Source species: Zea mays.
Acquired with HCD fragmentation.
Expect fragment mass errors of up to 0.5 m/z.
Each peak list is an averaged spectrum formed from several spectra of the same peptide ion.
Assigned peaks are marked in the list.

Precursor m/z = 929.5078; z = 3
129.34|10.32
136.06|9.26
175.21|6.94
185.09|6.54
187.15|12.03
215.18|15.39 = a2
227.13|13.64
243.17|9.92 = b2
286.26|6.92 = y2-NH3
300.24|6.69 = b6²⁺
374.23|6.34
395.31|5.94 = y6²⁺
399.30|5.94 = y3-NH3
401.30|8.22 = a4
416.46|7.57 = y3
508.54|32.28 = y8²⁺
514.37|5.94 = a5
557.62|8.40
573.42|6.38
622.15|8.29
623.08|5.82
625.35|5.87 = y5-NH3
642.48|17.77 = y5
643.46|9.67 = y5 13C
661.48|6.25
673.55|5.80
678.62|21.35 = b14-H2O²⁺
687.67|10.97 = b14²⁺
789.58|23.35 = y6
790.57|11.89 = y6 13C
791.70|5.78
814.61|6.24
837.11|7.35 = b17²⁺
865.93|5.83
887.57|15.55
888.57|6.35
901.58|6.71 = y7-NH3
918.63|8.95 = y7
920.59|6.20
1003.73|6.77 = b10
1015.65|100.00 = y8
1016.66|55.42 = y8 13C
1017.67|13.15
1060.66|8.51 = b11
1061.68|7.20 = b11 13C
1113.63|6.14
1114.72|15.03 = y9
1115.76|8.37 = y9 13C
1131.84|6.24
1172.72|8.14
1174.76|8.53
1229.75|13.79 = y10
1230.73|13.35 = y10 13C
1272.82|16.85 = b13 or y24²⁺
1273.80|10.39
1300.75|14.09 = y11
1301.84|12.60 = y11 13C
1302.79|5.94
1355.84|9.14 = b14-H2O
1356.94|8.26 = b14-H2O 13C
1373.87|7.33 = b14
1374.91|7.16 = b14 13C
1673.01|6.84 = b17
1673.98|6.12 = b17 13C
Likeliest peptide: IEEGLGPHGLGIVTIADVPEFPELRK [99%]
Modified residues: none
Formula: C127H204N32O38
Calculated mass: 2785.5014 Da
Matched intensity: 72%
Residues the ladder does not order: I1-E2, E3-G6, P7-L10, I12-T14, P22-E23, L24-K26